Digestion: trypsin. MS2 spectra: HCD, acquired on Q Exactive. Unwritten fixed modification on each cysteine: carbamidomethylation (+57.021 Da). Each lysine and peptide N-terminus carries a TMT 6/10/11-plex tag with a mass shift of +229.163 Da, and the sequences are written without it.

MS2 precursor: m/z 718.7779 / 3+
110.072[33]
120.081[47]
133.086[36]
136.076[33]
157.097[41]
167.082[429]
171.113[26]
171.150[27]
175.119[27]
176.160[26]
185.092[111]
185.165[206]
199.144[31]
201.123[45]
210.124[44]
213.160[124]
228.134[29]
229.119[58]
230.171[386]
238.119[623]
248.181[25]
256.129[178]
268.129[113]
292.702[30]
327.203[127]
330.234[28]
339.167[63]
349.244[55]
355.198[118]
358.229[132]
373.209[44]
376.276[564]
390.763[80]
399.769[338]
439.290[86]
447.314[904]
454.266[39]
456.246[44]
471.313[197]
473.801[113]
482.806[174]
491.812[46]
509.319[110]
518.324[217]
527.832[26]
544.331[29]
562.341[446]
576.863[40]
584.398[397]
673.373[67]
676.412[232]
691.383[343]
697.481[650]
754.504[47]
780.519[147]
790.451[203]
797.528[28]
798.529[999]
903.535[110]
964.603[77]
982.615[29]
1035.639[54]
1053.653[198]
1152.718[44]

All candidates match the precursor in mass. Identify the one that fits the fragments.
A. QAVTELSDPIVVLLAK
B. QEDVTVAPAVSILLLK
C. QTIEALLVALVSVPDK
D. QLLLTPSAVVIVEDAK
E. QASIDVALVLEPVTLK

Option: D; peptide: QLLLTPSAVVIVEDAK.

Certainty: 0.99
Identified fragments:
mz,ion
376.276,y1
447.314,y2
562.341,y3
691.383,y4
790.451,y5
903.535,y6
358.229,b1
471.313,b2
584.398,b3
697.481,b4
798.529,b5
982.615,b7
1053.653,b8
1152.718,b9
544.331,y3-H2O
673.373,y4-H2O
780.519,b5-H2O
964.603,b7-H2O
1035.639,b8-H2O
330.234,a1
157.097,int. PS-CO
167.082,int. PS-H2O
171.113,int. AV
171.150,int. VV-CO
185.092,int. PS
185.165,int. VI-CO
199.144,int. VV
201.123,int. VE-CO
213.160,int. VI
229.119,int. VE
238.119,int. PSA-H2O
256.129,int. PSA
355.198,int. PSAV
454.266,int. PSAVV
230.171,tag ion